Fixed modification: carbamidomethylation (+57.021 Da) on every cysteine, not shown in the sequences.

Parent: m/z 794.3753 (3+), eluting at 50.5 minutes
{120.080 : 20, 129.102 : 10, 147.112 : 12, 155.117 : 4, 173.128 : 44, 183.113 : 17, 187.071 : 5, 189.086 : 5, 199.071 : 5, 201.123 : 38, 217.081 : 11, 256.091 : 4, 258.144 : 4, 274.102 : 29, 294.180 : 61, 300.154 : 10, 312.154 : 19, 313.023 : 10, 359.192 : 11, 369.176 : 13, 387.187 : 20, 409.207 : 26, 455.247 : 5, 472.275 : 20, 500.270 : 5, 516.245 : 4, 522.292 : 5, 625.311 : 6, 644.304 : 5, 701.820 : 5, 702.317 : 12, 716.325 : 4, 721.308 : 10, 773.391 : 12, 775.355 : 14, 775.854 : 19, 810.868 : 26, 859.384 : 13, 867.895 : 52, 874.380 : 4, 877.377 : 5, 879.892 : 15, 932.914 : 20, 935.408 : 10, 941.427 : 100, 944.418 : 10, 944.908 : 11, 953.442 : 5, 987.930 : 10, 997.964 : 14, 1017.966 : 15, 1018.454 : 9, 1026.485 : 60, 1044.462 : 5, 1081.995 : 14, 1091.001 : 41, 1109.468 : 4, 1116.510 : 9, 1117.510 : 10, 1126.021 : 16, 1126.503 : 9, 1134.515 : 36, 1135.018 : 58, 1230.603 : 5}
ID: LSEGLFNAFDENRDNHIDFK
How sure: near certain, 99%
Mods: none; Molecular formula: C105H153N29O35; Error: -1.8 ppm; Matched intensity: 82%; Cleavages seen: 15 of 19; Protein: Ubiquitin carboxyl-terminal hydrolase 32 (USP32, Q8NFA0); Position in protein: 232-251; Taxon: Homo sapiens; Measured neutral mass: 2380.104 Da; Residues the ladder does not order: E11-D14, N15-H16
Fragment matches:
ion	m/z
y1	147.11
y2	294.18
y3	409.21
y4	522.29
y6	773.39
y10^2+	644.30
y11^2+	701.82
y12^2+	775.36
y13^2+	810.87
y14^2+	867.90
y15^2+	941.43
y16^2+	997.96
y17^2+	1026.49
y18^2+	1091.00
y19^2+	1134.52
b2	201.12
b4	387.19
b5	500.27
b18^2+	1044.46
y1-H2O	129.10
y14-NH3^2+	859.38
y15-NH3^2+	932.91
y17-NH3^2+	1017.97
y18-H2O^2+	1082.00
b2-H2O	183.11
b3-H2O	312.15
b4-H2O	369.18
a2	173.13
a4	359.19
a5	472.28
internal EG	187.07
internal SE-CO	189.09
internal SE-H2O	199.07
internal SE	217.08
internal SEG-H2O	256.09
internal SEG	274.10
internal EGL	300.15
immonium F	120.08
y12^2+ iso1	775.85
y19^2+ iso1	1135.02

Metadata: The biological material was derived from Homo sapiens. The fragmentation method was HCD.